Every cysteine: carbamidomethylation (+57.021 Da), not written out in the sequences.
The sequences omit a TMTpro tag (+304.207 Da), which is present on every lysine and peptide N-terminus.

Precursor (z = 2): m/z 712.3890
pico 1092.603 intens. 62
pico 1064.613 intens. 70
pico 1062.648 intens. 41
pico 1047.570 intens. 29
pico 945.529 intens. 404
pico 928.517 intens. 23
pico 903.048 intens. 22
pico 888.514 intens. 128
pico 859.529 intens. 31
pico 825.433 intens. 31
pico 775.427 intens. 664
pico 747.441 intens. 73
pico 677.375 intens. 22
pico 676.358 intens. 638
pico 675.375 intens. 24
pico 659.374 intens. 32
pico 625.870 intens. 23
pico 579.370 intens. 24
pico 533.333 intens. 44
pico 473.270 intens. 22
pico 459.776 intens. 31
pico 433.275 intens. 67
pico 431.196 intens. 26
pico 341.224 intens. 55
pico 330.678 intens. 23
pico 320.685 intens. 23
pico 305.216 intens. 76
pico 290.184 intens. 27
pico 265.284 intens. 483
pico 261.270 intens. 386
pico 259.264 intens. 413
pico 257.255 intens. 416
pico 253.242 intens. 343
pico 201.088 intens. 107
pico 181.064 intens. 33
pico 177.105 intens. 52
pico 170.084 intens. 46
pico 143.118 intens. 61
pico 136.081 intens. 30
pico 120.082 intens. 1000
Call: QQDVLGFLEA
How sure: very high
Elemental formula: C58[13C]7H103N13[15N]2O20 | Calculated mass: 1422.7679 Da | Cleavages seen: 6 of 9 | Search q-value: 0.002 | Measured neutral mass: 1422.763 Da | Cleavage: one end was not made by the enzyme | Stretches of unproven order: Q2-D3, L8-A10
Annotated peaks:
120.082  imm. F
201.088  y2-18
305.216  whole tag
433.275  b1
533.333  a2
676.358  b3
775.427  b4
888.514  b5
928.517  b6-17
945.529  b6
1064.613  a7
1092.603  b7

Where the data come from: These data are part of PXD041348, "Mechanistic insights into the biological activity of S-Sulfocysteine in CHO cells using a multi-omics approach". Taxonomy: Cricetulus griseus. Experimental condition: run type: fraction series; strain: CHO-K1 GS; material: cells; extract: tryptic peptides, high pH reversed-phase fraction; fraction: fraction 2. Enzymatic digestion was performed using trypsin. Which instrument? timsTOF Pro.